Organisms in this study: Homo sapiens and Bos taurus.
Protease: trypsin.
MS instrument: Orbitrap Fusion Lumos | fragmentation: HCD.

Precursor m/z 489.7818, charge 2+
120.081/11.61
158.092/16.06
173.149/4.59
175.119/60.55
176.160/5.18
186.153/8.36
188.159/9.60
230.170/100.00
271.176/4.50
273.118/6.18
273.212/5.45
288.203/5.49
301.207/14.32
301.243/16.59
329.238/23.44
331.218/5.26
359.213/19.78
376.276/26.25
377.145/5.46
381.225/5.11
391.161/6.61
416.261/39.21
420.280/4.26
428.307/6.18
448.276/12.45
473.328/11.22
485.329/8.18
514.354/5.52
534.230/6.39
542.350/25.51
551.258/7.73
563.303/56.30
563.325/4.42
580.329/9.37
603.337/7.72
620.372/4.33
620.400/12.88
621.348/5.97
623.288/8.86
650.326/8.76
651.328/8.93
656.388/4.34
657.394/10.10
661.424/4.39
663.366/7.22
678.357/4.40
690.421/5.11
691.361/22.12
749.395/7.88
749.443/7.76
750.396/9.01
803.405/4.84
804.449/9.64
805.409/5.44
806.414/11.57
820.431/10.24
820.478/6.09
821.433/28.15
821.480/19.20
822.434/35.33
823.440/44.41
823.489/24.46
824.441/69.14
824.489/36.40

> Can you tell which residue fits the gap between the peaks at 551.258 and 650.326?
The observed gap, 99.068, agrees with the residue mass of valine (V), 99.068.

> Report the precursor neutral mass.
The calculation (m/z − 1.00728) × 2 returns 977.549 Da.

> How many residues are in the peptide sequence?
Its length is 7 residues.

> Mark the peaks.
* 175.119 = y(1) +R
* 551.258 = y(5)
* 650.326 = y(6) +V
* 329.238 = b(1) +(+229.16)-V
* 428.307 = b(2) +V
* 485.329 = b(3) +G
* 542.350 = b(4) +G
* 804.449 = b(6) +FD
* 158.092 = y(1)-NH3
* 273.118 = y(2)-NH3
* 534.230 = y(5)-NH3
* 301.243 = a(1)
* 514.354 = a(4)
* 377.145 = int(GGFD)
* 120.081 = Imm-F
* 230.170 = intact tag

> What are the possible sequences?
(+229.16)-VVGGFDR (85%) / (+229.16)-FADGALR (10%)

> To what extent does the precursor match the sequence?
By calculation the m/z is 489.7821, which means an error of -0.7 ppm.

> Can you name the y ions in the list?
y1, y5 and y6.

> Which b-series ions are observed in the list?
b1, b2, b3, b4 and b6.